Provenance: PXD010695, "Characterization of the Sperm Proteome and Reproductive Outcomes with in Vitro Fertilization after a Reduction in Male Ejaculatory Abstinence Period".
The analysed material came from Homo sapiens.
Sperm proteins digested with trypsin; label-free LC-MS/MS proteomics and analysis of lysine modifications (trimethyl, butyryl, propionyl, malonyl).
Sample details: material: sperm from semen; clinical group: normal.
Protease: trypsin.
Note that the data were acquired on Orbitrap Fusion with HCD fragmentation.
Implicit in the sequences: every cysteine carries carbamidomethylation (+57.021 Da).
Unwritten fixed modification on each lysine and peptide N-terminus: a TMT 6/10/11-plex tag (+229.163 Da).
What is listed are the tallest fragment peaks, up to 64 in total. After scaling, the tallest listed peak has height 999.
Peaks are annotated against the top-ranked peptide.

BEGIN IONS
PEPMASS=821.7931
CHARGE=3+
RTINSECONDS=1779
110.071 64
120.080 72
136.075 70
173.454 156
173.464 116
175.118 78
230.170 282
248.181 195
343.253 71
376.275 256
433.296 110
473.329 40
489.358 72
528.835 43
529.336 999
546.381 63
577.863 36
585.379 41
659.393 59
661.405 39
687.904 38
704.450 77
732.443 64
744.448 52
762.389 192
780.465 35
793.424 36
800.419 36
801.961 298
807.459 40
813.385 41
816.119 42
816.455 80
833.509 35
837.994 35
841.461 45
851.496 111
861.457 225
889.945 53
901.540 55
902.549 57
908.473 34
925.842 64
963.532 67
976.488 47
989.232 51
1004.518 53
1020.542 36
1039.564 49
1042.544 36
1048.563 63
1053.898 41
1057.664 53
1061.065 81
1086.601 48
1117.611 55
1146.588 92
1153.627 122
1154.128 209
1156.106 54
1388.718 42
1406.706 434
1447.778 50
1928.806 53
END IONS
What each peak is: y1 (175.12), y7 (762.39), y8 (861.46), y9 (976.49), y11 (1146.59), y13 (1406.71), y16^2 (1004.52), y17^2 (1061.07), b1 (343.25), b3 (585.38), b5 (1057.66), b5^2 (529.34), b6^2 (577.86), b7^2 (659.39), b8^2 (687.90), b9^2 (744.45), b10^2 (801.96), b11^2 (851.50), parent-NH3^3 (816.12), Imm-F (120.08), Imm-Y (136.08), whole tag (230.17), parent-NH3^3 M+1 (816.46)
Candidate: LLEKDPYGLDVPNTAFGR [99%]
Calculated mass: 2462.3575 Da
Error: -0.0 ppm
Intensity explained: 55%
Bonds covered: 11 of 17
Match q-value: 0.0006
Protein: cTAGE family member 2 (CTAGE1, Q96RT6)
Observed mass: 2462.357 Da